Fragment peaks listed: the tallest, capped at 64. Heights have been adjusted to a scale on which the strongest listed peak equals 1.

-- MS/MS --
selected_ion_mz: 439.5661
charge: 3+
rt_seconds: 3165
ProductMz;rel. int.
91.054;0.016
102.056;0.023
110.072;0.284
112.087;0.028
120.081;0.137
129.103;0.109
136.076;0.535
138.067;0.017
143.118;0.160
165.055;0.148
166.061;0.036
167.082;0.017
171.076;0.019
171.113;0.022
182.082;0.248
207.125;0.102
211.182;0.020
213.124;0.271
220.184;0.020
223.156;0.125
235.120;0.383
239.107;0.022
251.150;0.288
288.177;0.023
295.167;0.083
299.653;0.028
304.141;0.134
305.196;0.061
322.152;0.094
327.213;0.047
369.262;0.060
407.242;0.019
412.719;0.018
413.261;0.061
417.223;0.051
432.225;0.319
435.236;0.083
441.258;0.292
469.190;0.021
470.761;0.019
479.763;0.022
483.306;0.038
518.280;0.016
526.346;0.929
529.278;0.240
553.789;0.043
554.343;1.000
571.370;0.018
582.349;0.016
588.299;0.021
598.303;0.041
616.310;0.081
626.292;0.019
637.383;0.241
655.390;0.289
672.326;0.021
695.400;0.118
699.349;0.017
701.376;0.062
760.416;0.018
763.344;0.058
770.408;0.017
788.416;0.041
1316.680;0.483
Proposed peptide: AVRGGLM(+15.99)SPHLY, 99%
Chemical formula: C58H93N17O16S
Theoretical neutral mass: 1315.6707 Da
Precursor error: +4.4 ppm
Intensity explained: 79%
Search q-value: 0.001
From protein: Protocadherin gamma-C3 (PCDHGC3, Q9UN70)
Residues: 746-757
Precursor neutral mass: 1315.676 Da
Stretches of unproven order: A1-V2
Fragment matches:
  182.082 y1
  295.167 y2
  432.225 y3
  529.278 y4
  616.310 y5
  763.344 y6
  171.113 b2
  327.213 b3
  441.258 b5
  554.343 b6
  701.376 b7
  788.416 b8
  598.303 y5-H2O
  299.653 y5-H2O 2+
  699.349 y6-CH4SO
  637.383 b7-CH4SO
  143.118 a2
  413.261 a5
  526.346 a6
  760.416 a8
  1316.680 precursor
  207.125 internal PH-CO
  223.156 internal HL-CO
  235.120 internal PH
  251.150 internal HL
  304.141 internal SPH-H2O
  322.152 internal SPH
  435.236 internal SPHL
  469.190 internal M(+15.99)SPH
  110.072 Imm-H
  112.087 Imm-R-NH3
  136.076 Imm-Y

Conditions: Taxonomy: Homo sapiens. Recorded for this sample: extract: MHC class I immunoprecipitated peptides. Digestion protocol: none (no protease). The peptides were measured on orbitrap.